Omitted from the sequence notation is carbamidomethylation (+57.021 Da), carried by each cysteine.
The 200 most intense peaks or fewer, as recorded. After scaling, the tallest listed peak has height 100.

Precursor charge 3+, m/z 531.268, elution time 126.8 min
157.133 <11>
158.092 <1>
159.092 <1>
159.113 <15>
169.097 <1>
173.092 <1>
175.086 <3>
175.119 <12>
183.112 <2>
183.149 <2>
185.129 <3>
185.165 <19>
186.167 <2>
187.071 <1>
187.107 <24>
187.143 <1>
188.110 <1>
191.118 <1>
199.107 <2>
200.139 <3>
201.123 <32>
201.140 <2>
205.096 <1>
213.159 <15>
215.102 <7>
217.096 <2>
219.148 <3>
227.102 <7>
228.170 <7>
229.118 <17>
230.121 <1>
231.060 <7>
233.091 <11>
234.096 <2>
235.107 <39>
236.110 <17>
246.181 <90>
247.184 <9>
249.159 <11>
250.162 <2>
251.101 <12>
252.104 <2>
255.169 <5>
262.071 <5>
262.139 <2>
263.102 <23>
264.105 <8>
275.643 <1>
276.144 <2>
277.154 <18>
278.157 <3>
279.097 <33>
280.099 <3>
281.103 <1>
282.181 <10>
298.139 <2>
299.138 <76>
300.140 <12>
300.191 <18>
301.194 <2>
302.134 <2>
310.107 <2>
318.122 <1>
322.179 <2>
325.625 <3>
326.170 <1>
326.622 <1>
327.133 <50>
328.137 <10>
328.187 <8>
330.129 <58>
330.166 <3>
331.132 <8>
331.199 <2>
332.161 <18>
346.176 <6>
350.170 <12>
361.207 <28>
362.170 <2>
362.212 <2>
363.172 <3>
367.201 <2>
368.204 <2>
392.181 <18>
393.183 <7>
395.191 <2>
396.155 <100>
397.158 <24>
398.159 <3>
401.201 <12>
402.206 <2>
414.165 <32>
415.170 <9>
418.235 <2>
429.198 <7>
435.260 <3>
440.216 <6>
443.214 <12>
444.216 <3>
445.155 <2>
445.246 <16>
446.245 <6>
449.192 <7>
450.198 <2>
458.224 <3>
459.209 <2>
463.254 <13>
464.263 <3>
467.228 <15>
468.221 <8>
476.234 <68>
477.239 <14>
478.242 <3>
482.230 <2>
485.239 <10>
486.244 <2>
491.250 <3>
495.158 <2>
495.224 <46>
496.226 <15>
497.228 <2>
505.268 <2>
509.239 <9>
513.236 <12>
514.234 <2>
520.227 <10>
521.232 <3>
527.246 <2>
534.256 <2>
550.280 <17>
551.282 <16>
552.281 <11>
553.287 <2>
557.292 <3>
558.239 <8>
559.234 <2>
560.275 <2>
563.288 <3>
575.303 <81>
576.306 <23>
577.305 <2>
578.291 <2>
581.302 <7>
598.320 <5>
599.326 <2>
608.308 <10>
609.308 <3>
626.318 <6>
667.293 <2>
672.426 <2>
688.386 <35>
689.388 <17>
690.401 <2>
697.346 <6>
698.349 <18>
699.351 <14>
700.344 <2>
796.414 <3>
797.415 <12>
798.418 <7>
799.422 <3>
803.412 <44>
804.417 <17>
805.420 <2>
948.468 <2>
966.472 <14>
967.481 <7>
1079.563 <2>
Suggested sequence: YYSVIYDLVDDVK (confident)
Formula: C75H110N14O24
Calculated mass: 1590.7817 Da
Share of listed intensity explained: 75%
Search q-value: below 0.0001
From protein: Translation initiation factor IF-2 (infB, Q5LWL4)
Species: Ruegeria pomeroyi
Precursor neutral mass: 1590.782 Da
Order not fixed by the main ion series: V12-K13
Assignments:
396.155: b3-H2O
246.181: y2
575.303: y5
299.138: a2
476.234: y4
330.129: int(VDD)
327.133: b2
495.224: b4-H2O
803.412: y7
688.386: y6
279.097: int(YD)
414.165: b3
201.123: int(DL-CO)
361.207: y3
397.158: b3-H2O+i
187.107: int(SV)
576.306: y5+i
185.165: int(VI-CO)
392.181: int(IYD)
277.154: int(IY)
332.161: int(YSV-H2O)
300.191: int(SVI)
804.417: y7+i
229.118: int(DL)
689.388: y6+i
496.226: b4-H2O+i
159.113: int(SV-CO)
213.159: int(VI)
477.239: y4+i
966.472: y8
463.254: int(YSVI)
513.236: b4
251.101: int(YS)
300.140: a2+i
443.214: int(DLVD)
350.170: int(YSV)
249.159: int(IY-CO)
233.091: int(YS-H2O)
485.239: a4
608.308: b5-H2O
282.181: int(SVI-H2O)
328.137: b2+i
247.184: y2+i
415.170: b3+i
331.132: int(VDD)+i
328.187: int(DLV)
228.170: y2-H2O
215.102: int(VD)
231.060: int(DD)
967.481: y8+i
429.198: int(VDDV)
581.302: y10-NH3²⁺
393.183: int(IYD)+i
626.318: b5
598.320: a5
280.099: int(YD)+i
444.216: int(DLVD)+i
458.224: y4-H2O
278.157: int(IY)+i
609.308: b5-H2O+i
398.159: b3-H2O+2i
491.250: int(VIYD)
478.242: y4+2i
557.292: y5-H2O
948.468: y8-H2O
1079.563: y9
599.326: a5+i
186.167: int(VI-CO)+i
805.420: y7+2i
497.228: b4-H2O+2i
486.244: a4+i
362.212: y3+i
459.209: y4-NH3
234.096: int(YS-H2O)+i
250.162: int(IY-CO)+i
577.305: y5+2i
252.104: int(YS)+i
301.194: int(SVI)+i
505.268: int(IYDL)
281.103: int(YD)+2i
169.097: int(SV-H2O)
188.110: int(SV)+i
230.121: int(DL)+i
Probable co-eluting peptide: DFVFPMFR, 2+, precursor 529.76. Ions: y1 175.119, b2 263.102, b3 362.170, b4 509.239, y4 550.280, y5 697.346, y6 796.414

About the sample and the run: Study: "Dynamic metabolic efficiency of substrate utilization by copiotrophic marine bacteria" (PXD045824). The study's record names Alteromonas macleodii and Ruegeria pomeroyi DSS-3. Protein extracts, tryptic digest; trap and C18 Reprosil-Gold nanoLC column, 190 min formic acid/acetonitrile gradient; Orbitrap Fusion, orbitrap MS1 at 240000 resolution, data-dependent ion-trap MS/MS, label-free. Sample details: strain: DSS-3; material: cells; medium: acetate. The digest was prepared with trypsin. Acquired on Orbitrap Fusion.